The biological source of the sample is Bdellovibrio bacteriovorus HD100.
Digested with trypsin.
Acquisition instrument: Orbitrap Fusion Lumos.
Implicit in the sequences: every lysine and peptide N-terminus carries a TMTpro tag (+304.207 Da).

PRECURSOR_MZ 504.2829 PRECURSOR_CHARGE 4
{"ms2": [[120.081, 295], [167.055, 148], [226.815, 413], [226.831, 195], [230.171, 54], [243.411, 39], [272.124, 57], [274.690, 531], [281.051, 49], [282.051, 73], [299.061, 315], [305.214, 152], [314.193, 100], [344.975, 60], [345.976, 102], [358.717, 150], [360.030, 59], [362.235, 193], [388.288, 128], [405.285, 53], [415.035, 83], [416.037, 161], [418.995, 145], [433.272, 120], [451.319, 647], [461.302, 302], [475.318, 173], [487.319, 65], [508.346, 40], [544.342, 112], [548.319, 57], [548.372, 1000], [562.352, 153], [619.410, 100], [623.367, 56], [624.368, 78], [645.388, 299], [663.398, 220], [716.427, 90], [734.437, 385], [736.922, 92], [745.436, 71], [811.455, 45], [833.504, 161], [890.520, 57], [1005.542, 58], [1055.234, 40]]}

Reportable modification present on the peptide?
Nope.

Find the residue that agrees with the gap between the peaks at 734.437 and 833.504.
The distance between the peaks is 99.067, which fits the residue mass of valine (V), 99.068.

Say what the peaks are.
y2 = 548.372 | y1 = 451.319 | y2 2+ = 274.690 | b5 = 734.437 | b4-H2O = 645.388 | imm. F = 120.081 | b4 = 663.398 | b1 = 362.235 | b2 = 475.318 | b6 = 833.504 | b3 = 562.352 | whole tag = 305.214 | b3-H2O = 544.342 | y3 = 619.410 | b5-H2O = 716.427 | b8 = 1005.542 | b7 = 890.520 | internal VGD = 272.124

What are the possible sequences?
GLSTAVGDEGGFAPK, probability 0.99

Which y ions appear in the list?
y1, y2 and y3.

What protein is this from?
Enolase (eno, Q6MPQ2), residues 197 to 211.